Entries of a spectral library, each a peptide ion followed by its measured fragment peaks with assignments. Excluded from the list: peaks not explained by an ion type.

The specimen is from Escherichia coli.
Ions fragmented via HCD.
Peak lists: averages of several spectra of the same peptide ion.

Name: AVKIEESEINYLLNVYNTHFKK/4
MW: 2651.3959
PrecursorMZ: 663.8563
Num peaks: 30
249.160 26 int. YL-CO
275.209 18 y2
277.155 22 int. YL
341.220 16 int. LLN
412.294 21 b4
422.279 19 y3
500.279 13 b9++
541.338 19 b5
559.340 17 y4
575.806 36 y9++
632.348 74 y10++
660.385 15 y5
670.380 28 b6
688.890 51 y11++
739.403 17 b7-H2O
757.411 25 b7
770.422 39 y12++
774.429 33 y6
818.931 17 y13-NH3++
827.445 53 y13++
868.445 29 b8-H2O
886.454 100 b8
937.492 97 y7
999.541 20 b9
1036.562 39 y8
1113.582 25 b10
1133.578 14 y9-NH3
1150.604 74 y9
1263.690 48 y10
1376.775 14 y11
Probability correct: 0.99